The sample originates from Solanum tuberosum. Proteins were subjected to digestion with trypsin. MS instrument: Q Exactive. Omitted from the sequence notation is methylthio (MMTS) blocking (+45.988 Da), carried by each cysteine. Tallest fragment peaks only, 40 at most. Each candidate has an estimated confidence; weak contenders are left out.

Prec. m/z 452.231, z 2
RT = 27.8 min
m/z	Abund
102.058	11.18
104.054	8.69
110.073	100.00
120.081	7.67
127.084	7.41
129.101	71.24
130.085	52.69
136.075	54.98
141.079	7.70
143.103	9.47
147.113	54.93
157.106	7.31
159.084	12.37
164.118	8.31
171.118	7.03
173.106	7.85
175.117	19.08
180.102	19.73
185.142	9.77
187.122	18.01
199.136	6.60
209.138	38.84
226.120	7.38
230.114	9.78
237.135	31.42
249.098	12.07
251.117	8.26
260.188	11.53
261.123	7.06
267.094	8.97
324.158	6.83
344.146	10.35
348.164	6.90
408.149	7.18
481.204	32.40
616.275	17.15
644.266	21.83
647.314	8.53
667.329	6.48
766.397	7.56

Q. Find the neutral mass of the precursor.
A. 902.447 Da, which is the difference m/z − 1.00728 multiplied by 2.

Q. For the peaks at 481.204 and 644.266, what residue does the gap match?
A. Observed difference: 163.062. Matching residue: tyrosine (Y). Residue mass: 163.063.

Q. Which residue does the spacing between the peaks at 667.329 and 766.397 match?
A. The step is 99.068; valine (V) has residue mass 99.068 and matches it.

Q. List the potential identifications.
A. HVEDYIK
Reliability: 99%

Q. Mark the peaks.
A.
m/z 147.113: y1
m/z 667.329: y5
m/z 766.397: y6
m/z 237.135: b2
m/z 481.204: b4
m/z 644.266: b5
m/z 129.101: y1-H2O
m/z 130.085: y1-NH3
m/z 348.164: b3-H2O
m/z 209.138: a2
m/z 616.275: a5
m/z 344.146: internal VED
m/z 110.073: immonium H
m/z 136.075: immonium Y

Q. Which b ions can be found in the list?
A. b2, b4 and b5.

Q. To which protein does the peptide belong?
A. Cytidyltransferase-like domain-containing protein (KY290_013796, A0ABQ7VPV3), residues 78 to 84 (not unique: other genes encoding it, 1).

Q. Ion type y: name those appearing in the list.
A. y1, y5 and y6.

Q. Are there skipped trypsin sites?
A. Zero missed sites.